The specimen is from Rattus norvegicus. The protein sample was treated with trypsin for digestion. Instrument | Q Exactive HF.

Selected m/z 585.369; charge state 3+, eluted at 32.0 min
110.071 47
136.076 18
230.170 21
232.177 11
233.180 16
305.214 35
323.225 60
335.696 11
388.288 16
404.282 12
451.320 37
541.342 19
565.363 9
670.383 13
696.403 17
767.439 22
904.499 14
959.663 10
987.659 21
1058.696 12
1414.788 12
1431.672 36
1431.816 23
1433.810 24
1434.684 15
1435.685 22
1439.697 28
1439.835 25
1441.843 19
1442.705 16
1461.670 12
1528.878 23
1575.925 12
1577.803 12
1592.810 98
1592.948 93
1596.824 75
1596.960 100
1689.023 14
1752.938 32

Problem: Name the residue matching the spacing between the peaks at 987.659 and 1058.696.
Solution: With a residue mass of 71.037, alanine (A) matches the gap of 71.037.

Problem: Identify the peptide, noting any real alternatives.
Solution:
- [+304.2071]-K[+304.2071]LHAMNK[+304.2071] (prob. 99%)

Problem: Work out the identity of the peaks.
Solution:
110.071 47 imm. H
136.076 18 ?
230.170 21 ?
232.177 11 ?
233.180 16 ?
305.214 35 tag ion
323.225 60 ?
335.696 11 ?
388.288 16 ?
404.282 12 ?
451.320 37 y1
541.342 19 ?
565.363 9 y2
670.383 13 ?
696.403 17 y3
767.439 22 y4
904.499 14 y5
959.663 10 a3
987.659 21 b3
1058.696 12 b4
1414.788 12 ?
1431.672 36 ?
1431.816 23 ?
1433.810 24 ?
1434.684 15 ?
1435.685 22 ?
1439.697 28 ?
1439.835 25 ?
1441.843 19 ?
1442.705 16 ?
1461.670 12 ?
1528.878 23 ?
1575.925 12 ?
1577.803 12 ?
1592.810 98 ?
1592.948 93 ?
1596.824 75 ?
1596.960 100 ?
1689.023 14 ?
1752.938 32 ?

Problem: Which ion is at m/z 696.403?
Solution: m/z 696.403 is y3: the last 3 residues (MNK), charge 1+.